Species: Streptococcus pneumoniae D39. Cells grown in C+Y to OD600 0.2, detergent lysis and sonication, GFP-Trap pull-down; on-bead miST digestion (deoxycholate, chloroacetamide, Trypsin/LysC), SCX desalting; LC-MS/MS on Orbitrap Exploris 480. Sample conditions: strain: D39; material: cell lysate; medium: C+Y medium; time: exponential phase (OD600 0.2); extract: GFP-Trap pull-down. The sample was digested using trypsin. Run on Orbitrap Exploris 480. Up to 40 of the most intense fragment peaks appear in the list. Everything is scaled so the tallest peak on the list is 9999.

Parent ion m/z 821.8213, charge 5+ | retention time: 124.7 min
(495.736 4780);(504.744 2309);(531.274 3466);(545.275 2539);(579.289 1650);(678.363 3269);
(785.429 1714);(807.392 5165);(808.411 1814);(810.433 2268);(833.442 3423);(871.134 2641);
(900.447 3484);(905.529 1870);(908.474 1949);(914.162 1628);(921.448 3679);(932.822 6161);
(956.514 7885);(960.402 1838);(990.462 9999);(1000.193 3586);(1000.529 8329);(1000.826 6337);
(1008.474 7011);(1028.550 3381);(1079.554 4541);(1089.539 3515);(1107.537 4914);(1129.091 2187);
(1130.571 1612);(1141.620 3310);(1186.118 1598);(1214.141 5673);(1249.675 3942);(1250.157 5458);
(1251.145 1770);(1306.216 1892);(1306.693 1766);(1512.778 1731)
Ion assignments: 495.736 -> b11-18^2; 504.744 -> b11^2; 545.275 -> b12-18^2; 579.289 -> b6; 678.363 -> b7; 785.429 -> y7; 807.392 -> b8; 833.442 -> y23^3; 871.134 -> y24^3; 900.447 -> y8; 921.448 -> b10; 932.822 -> y26^3; 956.514 -> y27^3; 990.462 -> b11-18; 1000.193 -> y28^3; 1000.529 -> y28^3 iso1; 1008.474 -> b11; 1028.550 -> y9; 1079.554 -> y19^2; 1089.539 -> b12-18; 1107.537 -> b12; 1129.091 -> y20^2; 1141.620 -> y10; 1214.141 -> y22^2; 1249.675 -> y23^2; 1306.216 -> y24^2; 1512.778 -> y13
Peptide matches: {"AVVHGDVEGGSVMAGQIAGLVSKEETAEEILKDLYYGAAK": "fairly high"}
Modifications: none; Molecular formula: C180H290N46O61S; Cleavages seen: 18 of 39; Measured neutral mass: 4104.070 Da